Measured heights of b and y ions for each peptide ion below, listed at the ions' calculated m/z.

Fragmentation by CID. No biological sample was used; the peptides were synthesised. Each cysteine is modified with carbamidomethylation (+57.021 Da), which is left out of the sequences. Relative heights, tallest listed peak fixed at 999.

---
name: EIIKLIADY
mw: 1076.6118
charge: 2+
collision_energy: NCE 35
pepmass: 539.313
productMz: [182.081, 243.134, 297.108, 299.202, 356.218, 368.145, 391.263, 418.250, 448.776, 481.229, 484.313, 594.313, 597.397, 710.481, 722.408, 781.518, 835.492, 896.545]
rel_int: [421, 67, 477, 1, 16, 999, 1, 58, 53, 166, 13, 191, 31, 232, 355, 144, 249, 190]
annotation: ["y1", "b2", "y2", "b5(2+)", "b3", "y3", "b7(2+)", "y7(2+)", "b8(2+)", "y4", "b4", "y5", "b5", "b6", "y6", "b7", "y7", "b8"]

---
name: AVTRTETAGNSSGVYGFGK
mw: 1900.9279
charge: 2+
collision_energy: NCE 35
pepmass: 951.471
productMz: [272.160, 351.203, 408.224, 428.262, 444.233, 451.224, 501.254, 508.246, 529.309, 544.770, 571.287, 572.275, 588.286, 616.797, 622.799, 658.352, 666.331, 670.356, 687.320, 727.377, 737.844, 759.400, 776.374, 814.409, 830.437, 849.908, 866.418, 878.418, 887.458, 901.441, 915.953, 1001.501, 1015.484, 1072.506, 1088.533, 1143.543, 1175.565, 1232.587, 1244.591, 1331.655, 1373.633, 1474.681, 1494.718, 1551.740, 1630.782, 1698.808, 1731.830, 1755.830, 1830.898]
rel_int: [2, 124, 431, 100, 5, 10, 23, 12, 56, 39, 771, 205, 5, 20, 19, 333, 70, 75, 16, 211, 19, 199, 77, 181, 337, 62, 181, 66, 456, 274, 75, 361, 116, 341, 172, 185, 224, 187, 297, 999, 39, 96, 674, 211, 4, 280, 11, 108, 2]
annotation: ["b3", "y3", "y4", "b4", "b9(2+)", "y9(2+)", "b10(2+)", "y10(2+)", "b5", "b11(2+)", "y5", "y12(2+)", "b12(2+)", "b13(2+)", "y13(2+)", "b6", "b14(2+)", "y6", "y14(2+)", "y7", "y15(2+)", "b7", "b16(2+)", "y8", "b8", "b17(2+)", "y17(2+)", "b18(2+)", "b9", "y9", "y18(2+)", "b10", "y10", "y11", "b11", "y12", "b12", "b13", "y13", "b14", "y14", "y15", "b15", "b16", "y16", "b17", "y17", "b18", "y18"]

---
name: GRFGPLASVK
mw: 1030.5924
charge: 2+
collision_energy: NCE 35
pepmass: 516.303
productMz: [147.113, 214.130, 246.181, 258.140, 259.171, 307.697, 314.682, 333.213, 336.208, 350.200, 361.198, 393.716, 404.250, 409.742, 418.220, 443.251, 487.793, 614.387, 628.357, 671.409, 699.394, 786.426, 818.477, 885.494]
rel_int: [63, 72, 182, 13, 1, 21, 44, 286, 60, 67, 30, 194, 157, 12, 37, 40, 78, 72, 255, 208, 481, 688, 256, 999]
annotation: ["y1", "b2", "y2", "b5(2+)", "y5(2+)", "y6(2+)", "b6(2+)", "y3", "y7(2+)", "b7(2+)", "b3", "b8(2+)", "y4", "y8(2+)", "b4", "b9(2+)", "y9(2+)", "y6", "b6", "y7", "b7", "b8", "y8", "b9"]

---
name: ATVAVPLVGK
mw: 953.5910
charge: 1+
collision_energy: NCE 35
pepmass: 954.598
productMz: [272.160, 303.203, 343.198, 416.287, 442.266, 513.340, 539.319, 612.408, 652.403, 683.445, 751.471, 782.513, 808.493]
rel_int: [4, 53, 48, 15, 54, 999, 9, 71, 136, 76, 59, 23, 25]
annotation: ["b3", "y3", "b4", "y4", "b5", "y5", "b6", "y6", "b7", "y7", "b8", "y8", "b9"]

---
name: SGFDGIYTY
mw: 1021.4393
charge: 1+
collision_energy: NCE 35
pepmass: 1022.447
productMz: [292.129, 407.156, 446.192, 464.178, 559.276, 577.262, 616.298, 731.325, 740.325, 841.373, 878.393, 935.415]
rel_int: [4, 41, 111, 39, 234, 346, 29, 204, 470, 999, 240, 12]
annotation: ["b3", "b4", "y3", "b5", "y4", "b6", "y5", "y6", "b7", "b8", "y7", "y8"]

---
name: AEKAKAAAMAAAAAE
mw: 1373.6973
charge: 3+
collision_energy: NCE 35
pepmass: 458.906
productMz: [148.060, 165.095, 201.087, 219.098, 290.135, 300.179, 329.182, 335.698, 361.172, 371.216, 400.219, 432.209, 436.737, 472.255, 488.250, 503.246, 507.774, 523.769, 528.314, 543.292, 587.816, 599.351, 634.286, 652.337, 670.388, 705.324, 741.425, 776.361, 847.398, 872.466, 943.503, 1014.540, 1085.577, 1156.614]
rel_int: [901, 1, 189, 589, 91, 13, 27, 24, 38, 37, 72, 56, 48, 45, 18, 20, 251, 170, 38, 999, 75, 47, 7, 9, 100, 16, 85, 2, 2, 46, 51, 18, 7, 1]
annotation: ["y1", "b3(2+)", "b2", "y2", "y3", "b6(2+)", "b3", "b7(2+)", "y4", "b8(2+)", "b4", "y5", "b9(2+)", "b10(2+)", "y11(2+)", "y6", "b11(2+)", "y12(2+)", "b5", "b12(2+)", "y13(2+)", "b6", "y7", "y14(2+)", "b7", "y8", "b8", "y9", "y10", "b9", "b10", "b11", "b12", "b13"]

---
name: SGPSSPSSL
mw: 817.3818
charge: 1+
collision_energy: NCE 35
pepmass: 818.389
productMz: [242.114, 306.166, 329.146, 403.219, 416.178, 490.251, 513.230, 577.283, 600.262, 674.336, 687.294, 731.357]
rel_int: [3, 9, 2, 646, 56, 78, 11, 6, 50, 999, 85, 28]
annotation: ["b3", "y3", "b4", "y4", "b5", "y5", "b6", "y6", "b7", "y7", "b8", "y8"]

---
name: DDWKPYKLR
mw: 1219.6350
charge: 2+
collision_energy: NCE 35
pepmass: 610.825
productMz: [175.119, 231.061, 273.121, 288.203, 290.184, 338.711, 402.758, 403.179, 416.298, 417.140, 467.227, 495.798, 523.769, 545.235, 553.311, 579.361, 642.288, 676.414, 804.509, 805.352, 933.446, 990.588, 1046.531, 1105.615]
rel_int: [7, 4, 1, 16, 3, 7, 70, 70, 10, 62, 3, 678, 10, 19, 205, 84, 7, 999, 88, 37, 10, 4, 19, 1]
annotation: ["y1", "b2", "b4(2+)", "y2", "y4(2+)", "y5(2+)", "y6(2+)", "b6(2+)", "y3", "b3", "b7(2+)", "y7(2+)", "b8(2+)", "b4", "y8(2+)", "y4", "b5", "y5", "y6", "b6", "b7", "y7", "b8", "y8"]

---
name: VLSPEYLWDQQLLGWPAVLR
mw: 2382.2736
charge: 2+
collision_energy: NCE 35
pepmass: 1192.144
productMz: [387.271, 397.245, 458.309, 526.287, 555.361, 689.350, 698.391, 741.441, 791.430, 798.462, 802.435, 911.546, 929.504, 988.514, 994.025, 1024.630, 1042.552, 1086.068, 1103.541, 1142.610, 1152.689, 1231.599, 1280.747, 1359.658, 1395.774, 1472.742, 1581.854, 1585.826, 1642.848, 1694.938, 1828.927, 1858.001, 1925.980, 1987.044, 1997.017]
rel_int: [19, 7, 21, 18, 999, 122, 5, 328, 11, 971, 104, 351, 35, 108, 15, 197, 403, 211, 100, 32, 140, 47, 156, 110, 344, 187, 359, 326, 139, 286, 550, 51, 11, 6, 30]
annotation: ["y3", "b4", "y4", "b5", "y5", "b6", "y12(2+)", "y6", "y13(2+)", "y7", "b7", "y8", "y15(2+)", "b8", "y16(2+)", "y9", "y17(2+)", "y18(2+)", "b9", "y19(2+)", "y10", "b10", "y11", "b11", "y12", "b12", "y13", "b13", "b14", "y14", "b15", "y15", "b16", "y16", "b17"]

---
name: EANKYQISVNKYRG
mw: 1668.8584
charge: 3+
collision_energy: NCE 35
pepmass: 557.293
productMz: [198.106, 201.087, 222.116, 232.140, 262.153, 315.130, 319.174, 368.709, 395.204, 412.225, 424.219, 443.225, 467.735, 468.767, 517.269, 523.299, 532.796, 574.291, 606.288, 614.328, 637.342, 638.338, 678.375, 734.347, 735.397, 736.410, 823.442, 847.431, 934.463, 936.526, 1033.531, 1064.585, 1147.574]
rel_int: [25, 93, 2, 39, 65, 48, 207, 194, 430, 512, 87, 64, 110, 343, 111, 427, 443, 34, 64, 999, 719, 289, 416, 148, 452, 375, 413, 62, 39, 59, 11, 6, 30]
annotation: ["y3(2+)", "b2", "b4(2+)", "y2", "y4(2+)", "b3", "y5(2+)", "y6(2+)", "y3", "y7(2+)", "b7(2+)", "b4", "b8(2+)", "y8(2+)", "b9(2+)", "y4", "y9(2+)", "b10(2+)", "b5", "y10(2+)", "y5", "b11(2+)", "y11(2+)", "b6", "y12(2+)", "y6", "y7", "b7", "b8", "y8", "b9", "y9", "b10"]

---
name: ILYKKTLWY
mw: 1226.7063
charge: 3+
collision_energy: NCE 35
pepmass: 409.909
productMz: [182.081, 227.175, 259.670, 323.718, 355.697, 368.160, 374.242, 390.239, 419.745, 430.784, 481.245, 501.276, 518.334, 523.823, 557.818, 582.292, 646.429, 710.387, 747.476, 838.482, 860.560, 1001.545]
rel_int: [147, 172, 2, 5, 4, 21, 8, 8, 12, 8, 2, 999, 2, 167, 619, 3, 1, 13, 6, 5, 1, 1]
annotation: ["y1", "b2", "b4(2+)", "b5(2+)", "y5(2+)", "y2", "b6(2+)", "b3", "y6(2+)", "b7(2+)", "y3", "y7(2+)", "b4", "b8(2+)", "y8(2+)", "y4", "b5", "y5", "b6", "y6", "b7", "y7"]